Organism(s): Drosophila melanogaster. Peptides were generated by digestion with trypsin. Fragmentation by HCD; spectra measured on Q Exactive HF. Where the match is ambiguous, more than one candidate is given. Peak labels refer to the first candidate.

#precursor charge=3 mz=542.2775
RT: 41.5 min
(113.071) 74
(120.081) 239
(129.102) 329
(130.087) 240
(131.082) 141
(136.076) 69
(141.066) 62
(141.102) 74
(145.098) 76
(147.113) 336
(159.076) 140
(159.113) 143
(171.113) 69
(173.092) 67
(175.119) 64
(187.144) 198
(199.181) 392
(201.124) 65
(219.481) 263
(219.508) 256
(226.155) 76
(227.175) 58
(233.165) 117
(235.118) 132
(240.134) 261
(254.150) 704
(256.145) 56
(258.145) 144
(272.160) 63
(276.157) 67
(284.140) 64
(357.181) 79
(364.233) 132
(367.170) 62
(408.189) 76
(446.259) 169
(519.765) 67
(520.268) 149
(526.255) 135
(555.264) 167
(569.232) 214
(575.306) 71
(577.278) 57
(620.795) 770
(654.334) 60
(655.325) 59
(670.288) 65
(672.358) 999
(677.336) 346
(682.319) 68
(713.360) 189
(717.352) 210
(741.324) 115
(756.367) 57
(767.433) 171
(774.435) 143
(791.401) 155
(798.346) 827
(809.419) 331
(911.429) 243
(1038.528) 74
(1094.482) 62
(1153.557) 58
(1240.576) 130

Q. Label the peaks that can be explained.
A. y6 = 672.358, y11²⁺ = 620.795, b3-H2O = 254.150, int II-CO = 199.181, y12²⁺ = 677.336, y1 = 147.113, y7 = 809.419, y1-H2O = 129.102, y1-NH3 = 130.087, y4 = 446.259, y7-H2O = 791.401, y2-H2O = 258.145, a2 = 131.082, b2 = 159.076, int PEGLE = 526.255, int HP = 235.118, y11 = 1240.576, y9 = 1038.528, y5 = 575.306, int GL = 171.113, y2 = 276.157, y9²⁺ = 519.765, int IS = 201.124, b3 = 272.160, b2-H2O = 141.066, y6-H2O = 654.334, y6-NH3 = 655.325, int II = 227.175, y10 = 1153.557, y10²⁺ = 577.278

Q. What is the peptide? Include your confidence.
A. GTIISDTQHPEGLEK - 0.99

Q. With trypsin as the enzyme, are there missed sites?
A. Missed cleavages: none.

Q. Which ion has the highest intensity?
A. The ion y6 gives the peak at m/z 672.358; it corresponds to the last 6 residues (PEGLEK), charge 1+.